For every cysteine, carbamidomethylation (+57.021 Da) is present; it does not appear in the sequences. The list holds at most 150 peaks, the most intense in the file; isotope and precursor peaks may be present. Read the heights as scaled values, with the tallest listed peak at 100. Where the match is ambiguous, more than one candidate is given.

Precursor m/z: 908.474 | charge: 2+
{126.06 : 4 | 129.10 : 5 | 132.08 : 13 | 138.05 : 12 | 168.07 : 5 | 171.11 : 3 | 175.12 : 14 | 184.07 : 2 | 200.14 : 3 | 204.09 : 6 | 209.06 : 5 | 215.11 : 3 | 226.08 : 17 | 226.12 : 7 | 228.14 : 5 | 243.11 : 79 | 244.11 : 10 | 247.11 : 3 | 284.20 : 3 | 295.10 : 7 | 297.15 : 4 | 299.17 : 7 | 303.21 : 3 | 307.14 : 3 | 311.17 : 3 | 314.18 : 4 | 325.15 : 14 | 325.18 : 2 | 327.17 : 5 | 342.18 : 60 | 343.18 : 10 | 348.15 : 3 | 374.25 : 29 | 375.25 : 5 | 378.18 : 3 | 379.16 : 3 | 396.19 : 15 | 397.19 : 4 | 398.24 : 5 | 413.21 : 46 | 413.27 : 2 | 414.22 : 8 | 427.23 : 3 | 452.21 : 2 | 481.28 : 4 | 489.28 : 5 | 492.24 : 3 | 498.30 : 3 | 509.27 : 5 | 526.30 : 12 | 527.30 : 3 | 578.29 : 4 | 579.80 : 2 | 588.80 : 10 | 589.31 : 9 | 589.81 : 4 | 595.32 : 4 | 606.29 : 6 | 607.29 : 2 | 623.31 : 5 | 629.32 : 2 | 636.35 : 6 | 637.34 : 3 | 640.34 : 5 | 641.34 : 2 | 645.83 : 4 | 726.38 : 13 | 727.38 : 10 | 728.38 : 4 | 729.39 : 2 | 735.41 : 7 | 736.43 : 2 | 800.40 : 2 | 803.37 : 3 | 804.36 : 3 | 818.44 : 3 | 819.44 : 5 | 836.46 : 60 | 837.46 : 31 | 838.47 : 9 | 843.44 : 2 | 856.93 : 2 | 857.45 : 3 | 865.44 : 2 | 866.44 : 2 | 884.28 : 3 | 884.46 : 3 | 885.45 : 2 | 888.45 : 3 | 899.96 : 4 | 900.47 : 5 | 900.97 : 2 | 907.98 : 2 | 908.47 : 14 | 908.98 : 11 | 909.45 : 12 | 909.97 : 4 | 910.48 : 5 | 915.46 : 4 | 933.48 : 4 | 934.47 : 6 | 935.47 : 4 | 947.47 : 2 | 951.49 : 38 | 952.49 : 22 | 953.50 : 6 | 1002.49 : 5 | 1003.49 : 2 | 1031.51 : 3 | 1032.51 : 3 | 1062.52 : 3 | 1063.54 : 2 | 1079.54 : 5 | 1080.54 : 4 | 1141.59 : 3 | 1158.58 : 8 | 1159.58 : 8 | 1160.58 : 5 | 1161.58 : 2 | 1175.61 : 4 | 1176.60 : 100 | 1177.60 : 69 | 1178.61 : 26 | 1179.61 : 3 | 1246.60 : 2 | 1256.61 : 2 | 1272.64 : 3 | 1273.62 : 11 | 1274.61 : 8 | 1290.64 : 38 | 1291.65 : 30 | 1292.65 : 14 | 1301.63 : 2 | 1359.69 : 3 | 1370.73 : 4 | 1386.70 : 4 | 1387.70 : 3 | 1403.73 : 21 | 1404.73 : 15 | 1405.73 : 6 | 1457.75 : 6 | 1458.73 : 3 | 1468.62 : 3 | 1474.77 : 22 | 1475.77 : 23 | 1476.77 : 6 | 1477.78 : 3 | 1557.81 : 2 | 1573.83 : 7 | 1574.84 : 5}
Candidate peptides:
* NQVALNPQN[+0.9840]TVFDAKR 0.99
Elemental formula: C78H126N24O26
Calculated monoisotopic mass: 1814.9275 Da
Explained intensity: 81%
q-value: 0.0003
Protein match: Heat shock 70 kDa protein 1A (HSPA1A, P0DMV8)
Location: 57-72
Stretches of unproven order: N1-Q2
Peak labels:
  175.12 y1
  303.21 y2
  374.25 y3
  489.28 y4
  636.35 y5
  735.41 y6
  836.46 y7
  951.49 y8
  1079.54 y9
  1176.60 y10
  588.80 y10^2+
  1290.64 y11
  645.83 y11^2+
  1403.73 y12
  1474.77 y13
  1573.83 y14
  243.11 b2
  342.18 b3
  413.21 b4
  526.30 b5
  640.34 b6
  865.44 b8
  819.44 y7-17
  933.48 y8-18
  934.47 y8-17
  1062.52 y9-17
  1158.58 y10-18
  579.80 y10-18^2+
  1272.64 y11-18
  1273.62 y11-17
  1386.70 y12-17
  226.08 b2-17
  325.15 b3-17
  396.19 b4-17
  509.27 b5-17
  623.31 b6-17
  215.11 a2
  314.18 a3
  498.30 a5
  899.96 parent-17^2+
  908.47 parent^2+
  171.11 int(VA)
  200.14 int(AK)
  226.12 int(PQ)
  228.14 int(QV)
  284.20 int(VAL)
  299.17 int(QVA)
  325.18 int(LNP)
  398.24 int(VALN)
  244.11 b2 isotope
  343.18 b3 isotope
  375.25 y3 isotope
  397.19 b4-17 isotope
  414.22 b4 isotope
  527.30 b5 isotope
  589.31 y10^2+ isotope
  589.81 y10^2+ 2nd isotope
  641.34 b6 isotope
  837.46 y7 isotope
  838.47 y7 2nd isotope
  866.44 b8 isotope
  900.47 parent-17^2+ isotope
  900.97 parent-17^2+ 2nd isotope
  908.98 parent^2+ isotope
  935.47 y8-17 isotope
  952.49 y8 isotope
  953.50 y8 2nd isotope
  1080.54 y9 isotope
  1159.58 y10-18 isotope
  1160.58 y10-18 2nd isotope
  1161.58 y10-18 3rd isotope
  1177.60 y10 isotope
  1178.61 y10 2nd isotope
  1179.61 y10 3rd isotope
  1291.65 y11 isotope
  1292.65 y11 2nd isotope
  1387.70 y12-17 isotope
  1404.73 y12 isotope
  1405.73 y12 2nd isotope
  1475.77 y13 isotope
  1476.77 y13 2nd isotope
  1477.78 y13 3rd isotope
  1574.84 y14 isotope

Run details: The sample was sourced from Homo sapiens. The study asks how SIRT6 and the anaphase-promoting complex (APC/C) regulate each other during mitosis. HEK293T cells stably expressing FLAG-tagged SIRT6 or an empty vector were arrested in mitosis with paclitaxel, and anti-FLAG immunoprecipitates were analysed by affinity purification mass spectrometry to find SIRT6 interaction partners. The protein sample was treated with trypsin for digestion. The instrument in this experiment was Q Exactive HF; ions were fragmented by HCD.